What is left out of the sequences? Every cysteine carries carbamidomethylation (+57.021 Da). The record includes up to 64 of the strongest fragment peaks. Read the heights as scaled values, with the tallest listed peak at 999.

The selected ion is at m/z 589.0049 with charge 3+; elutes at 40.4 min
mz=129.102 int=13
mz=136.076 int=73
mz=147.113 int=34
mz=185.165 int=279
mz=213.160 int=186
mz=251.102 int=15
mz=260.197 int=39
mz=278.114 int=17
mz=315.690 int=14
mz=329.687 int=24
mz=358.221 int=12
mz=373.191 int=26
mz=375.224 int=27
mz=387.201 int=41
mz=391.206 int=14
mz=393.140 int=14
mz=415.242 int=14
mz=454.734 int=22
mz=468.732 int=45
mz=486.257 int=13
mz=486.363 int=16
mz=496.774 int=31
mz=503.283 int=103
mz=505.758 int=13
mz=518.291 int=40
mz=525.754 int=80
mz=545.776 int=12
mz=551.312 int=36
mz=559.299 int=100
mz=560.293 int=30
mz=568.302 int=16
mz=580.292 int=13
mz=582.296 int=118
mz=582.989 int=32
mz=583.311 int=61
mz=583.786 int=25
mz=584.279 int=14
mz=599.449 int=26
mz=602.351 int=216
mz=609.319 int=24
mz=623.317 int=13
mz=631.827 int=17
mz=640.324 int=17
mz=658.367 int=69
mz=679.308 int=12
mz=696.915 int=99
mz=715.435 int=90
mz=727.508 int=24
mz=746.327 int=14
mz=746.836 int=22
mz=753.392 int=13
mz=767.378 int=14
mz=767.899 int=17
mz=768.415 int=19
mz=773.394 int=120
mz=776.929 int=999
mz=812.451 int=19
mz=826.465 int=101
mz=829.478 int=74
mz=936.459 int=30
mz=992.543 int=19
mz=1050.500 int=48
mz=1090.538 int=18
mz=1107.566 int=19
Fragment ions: 129.10 -> y1-H2O; 136.08 -> imm Y; 147.11 -> y1; 185.17 -> a2; 213.16 -> b2; 260.20 -> y2; 373.19 -> b3; 486.36 -> y4; 518.29 -> y13+++; 551.31 -> y14+++; 583.79 -> b10++; 599.45 -> y5; 640.32 -> b11++; 696.92 -> y12++; 727.51 -> y6; 768.42 -> y13-NH3++; 776.93 -> y13++; 826.47 -> y14++
Assignment: LVCSRTTGYQILILK (firm, 99%)
Chemical formula: C79H137N21O22S
Calculated mass: 1763.9968 Da
Matched intensity: 54%
Cleavages seen: 8 of 14
Order taken from the database: S4-Y9

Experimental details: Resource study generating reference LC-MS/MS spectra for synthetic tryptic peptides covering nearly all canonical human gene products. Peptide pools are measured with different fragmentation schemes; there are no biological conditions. Sample conditions: run type: standard. Fragmentation | HCD. Sample: chemically synthesised peptides.